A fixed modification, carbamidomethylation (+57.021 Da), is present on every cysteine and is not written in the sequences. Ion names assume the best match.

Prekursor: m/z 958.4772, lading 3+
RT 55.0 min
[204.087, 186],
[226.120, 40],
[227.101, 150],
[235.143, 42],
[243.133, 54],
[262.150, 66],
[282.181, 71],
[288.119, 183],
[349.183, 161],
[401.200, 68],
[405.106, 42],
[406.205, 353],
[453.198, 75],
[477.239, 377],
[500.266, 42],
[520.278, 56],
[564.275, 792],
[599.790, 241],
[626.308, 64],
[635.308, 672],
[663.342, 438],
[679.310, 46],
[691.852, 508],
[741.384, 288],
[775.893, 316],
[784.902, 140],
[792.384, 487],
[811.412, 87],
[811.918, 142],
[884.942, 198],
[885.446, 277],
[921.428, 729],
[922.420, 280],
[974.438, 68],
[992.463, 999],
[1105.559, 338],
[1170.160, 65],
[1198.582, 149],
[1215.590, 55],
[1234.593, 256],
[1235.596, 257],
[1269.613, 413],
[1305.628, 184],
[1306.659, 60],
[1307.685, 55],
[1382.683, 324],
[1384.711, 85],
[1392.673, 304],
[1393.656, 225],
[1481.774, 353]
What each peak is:
262.15: y2
349.18: y3
406.21: y4
477.24: y5
564.28: y6
663.34: y7
792.38: y8
921.43: y9
992.46: y10
1105.56: y11
1234.59: y12
1305.63: y13
1392.67: y14
282.18: b3
1198.58: b11
599.79: b11^2
1269.61: b12
635.31: b12^2
691.85: b13^2
1481.77: b14
741.38: b14^2
784.90: b15^2
884.94: b17^2
626.31: b12-H2O^2
775.89: b15-H2O^2
811.41: b16-H2O^2
243.13: int. EL
288.12: int. SEA
401.20: int. SEAL
811.92: b16-H2O^2+i
885.45: b17^2+i
1235.60: y12+i
Assignment: PIASLDHFTSEALVSAELAEEVSAGSSR 0.99
Modifications: none
Molecular formula: C123H197N33O46
Monoisotopic mass: 2872.4090 Da
Explained intensity: 84%
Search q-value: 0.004
Residues whose order the peaks leave open: P1-A3, S4-E11, S27-R28

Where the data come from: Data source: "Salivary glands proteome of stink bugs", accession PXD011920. Conditions of this sample: material: salivary glands (mature females); extract: soluble protein, trypsin digest. Digestion: trypsin. MS used: Q Exactive Plus.